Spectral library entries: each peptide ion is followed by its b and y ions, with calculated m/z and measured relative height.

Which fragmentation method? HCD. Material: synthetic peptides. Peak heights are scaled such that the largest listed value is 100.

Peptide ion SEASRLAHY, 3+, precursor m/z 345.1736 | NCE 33
[182.08 97] "y1"
[217.08 63] "b2"
[319.14 100] "y2"
[330.18 6] "y5(2+)"
[373.70 27] "y6(2+)"
[390.18 25] "y3"
[409.22 83] "y7(2+)"
[473.74 15] "y8(2+)"
[503.26 26] "y4"
[531.25 12] "b5"
[644.34 7] "b6"
[659.36 8] "y5"
[715.37 12] "b7"
[746.39 39] "y6"
[817.43 16] "y7"

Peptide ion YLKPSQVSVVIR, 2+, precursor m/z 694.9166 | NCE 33
[175.12 13] "y1"
[277.15 6] "b2"
[288.20 2] "y2"
[387.27 1] "y3"
[405.25 2] "b3"
[444.27 1] "y8(2+)"
[486.34 1] "y4"
[492.80 7] "y9(2+)"
[502.30 1] "b4"
[556.84 31] "y10(2+)"
[573.37 5] "y5"
[589.33 1] "b5"
[613.39 1] "y11(2+)"
[672.44 5] "y6"
[717.39 1] "b6"
[800.50 3] "y7"
[816.46 1] "b7"
[887.53 7] "y8"
[984.58 100] "y9"
[1002.56 1] "b9"
[1112.68 7] "y10"

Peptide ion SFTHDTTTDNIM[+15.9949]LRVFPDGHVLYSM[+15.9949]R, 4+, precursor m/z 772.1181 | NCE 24
[175.12 9] "y1"
[461.23 9] "y7(2+)"
[473.21 17] "b4"
[489.74 98] "y8(2+)"
[572.25 26] "y4"
[588.24 12] "b5"
[595.78 9] "y10(2+)"
[685.33 100] "y5"
[694.02 8] "y17(3+)"
[722.34 10] "b19(3+)"
[732.36 13] "y18(3+)"
[766.05 23] "y19(3+)"
[784.40 34] "y6"
[801.05 47] "b21(3+)"
[833.41 18] "y21(3+)"
[838.74 13] "b22(3+)"
[871.75 18] "y22(3+)"
[917.44 11] "y23(3+)"
[948.45 10] "b16(2+)"
[978.48 9] "y8"
[1054.49 45] "b18(2+)"
[1083.00 19] "b19(2+)"

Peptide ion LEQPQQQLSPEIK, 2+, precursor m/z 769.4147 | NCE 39
[147.11 36] "y1"
[243.13 49] "b2"
[260.20 61] "y2"
[371.19 18] "b3"
[389.24 7] "y3"
[486.29 100] "y4"
[573.32 54] "y5"
[584.32 8] "y10(2+)"
[596.30 6] "b5"
[686.41 20] "y6"
[814.47 11] "y7"
[942.53 13] "y8"
[1070.58 6] "y9"
[1167.64 24] "y10"
[1278.63 4] "b11"

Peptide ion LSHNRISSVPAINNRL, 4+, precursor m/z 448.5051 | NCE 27
[132.10 11] "y1"
[201.12 3] "b2"
[258.65 2] "y4(2+)"
[288.20 2] "y2"
[315.19 6] "y5(2+)"
[338.18 1] "b3"
[361.21 1] "b6(2+)"
[399.24 7] "y7(2+)"
[402.25 13] "y3"
[404.72 4] "b7(2+)"
[447.27 1] "y12(3+)"
[448.24 38] "b8(2+)"
[497.78 69] "b9(2+)"
[516.29 100] "y4"
[546.30 24] "b10(2+)"
[581.82 52] "b11(2+)"
[608.33 1] "b5"
[629.37 19] "y5"
[700.41 5] "y6"
[797.46 2] "y7"
[895.47 3] "b8"
[994.54 13] "b9"

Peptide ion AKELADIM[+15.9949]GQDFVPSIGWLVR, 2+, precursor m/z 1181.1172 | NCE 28
[175.12 10] "y1"
[200.14 4] "b2"
[274.19 4] "y2"
[329.18 5] "b3"
[387.27 5] "y3"
[442.27 8] "b4"
[513.30 12] "b5"
[573.35 3] "y4"
[628.33 19] "b6"
[630.37 23] "y5"
[741.41 17] "b7"
[743.46 4] "y6"
[830.49 2] "y7"
[888.45 8] "b8"
[927.54 100] "y8"
[945.47 2] "b9"
[1026.61 13] "y9"
[1073.53 6] "b10"
[1173.68 15] "y10"
[1188.56 7] "b11"
[1288.70 12] "y11"
[1335.62 6] "b12"
[1416.76 6] "y12"
[1434.69 31] "b13"
[1473.78 20] "y13"
[1620.82 15] "y14"
[1731.86 4] "b16"
[1733.90 9] "y15"
[1848.93 6] "y16"
[1919.97 4] "y17"

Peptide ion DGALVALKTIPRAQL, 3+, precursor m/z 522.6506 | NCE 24
[132.10 3] "y1"
[173.06 31] "b2"
[244.09 46] "b3"
[292.68 11] "y5(2+)"
[357.18 16] "b4"
[384.73 3] "b8(2+)"
[435.26 6] "b9(2+)"
[456.25 6] "b5"
[463.79 6] "y8(2+)"
[487.30 1] "y4"
[491.80 1] "b10(2+)"
[520.33 6] "y9(2+)"
[527.28 3] "b6"
[555.85 46] "y10(2+)"
[584.35 100] "y5"
[605.39 93] "y11(2+)"
[618.38 1] "b12(2+)"
[640.37 3] "b7"
[661.93 86] "y12(2+)"
[697.44 36] "y6"
[697.45 36] "y13(2+)"
[717.92 6] "b14(2+)"
[725.96 10] "y14(2+)"
[768.46 3] "b8"
[798.48 12] "y7"
[869.51 22] "b9"
[926.58 3] "y8"

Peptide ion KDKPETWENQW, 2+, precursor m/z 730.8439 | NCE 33
[205.10 73] "y1"
[244.13 86] "b2"
[333.16 37] "y2"
[372.22 100] "b3"
[443.23 10] "b7(2+)"
[447.20 20] "y3"
[469.28 5] "b4"
[507.75 18] "b8(2+)"
[564.77 48] "b9(2+)"
[576.24 2] "y4"
[598.32 43] "b5"
[628.80 29] "b10(2+)"
[699.37 40] "b6"
[762.32 3] "y5"
[885.45 48] "b7"
[1014.49 52] "b8"
[1089.46 7] "y8"
[1128.53 43] "b9"
[1217.56 4] "y9"
[1256.59 15] "b10"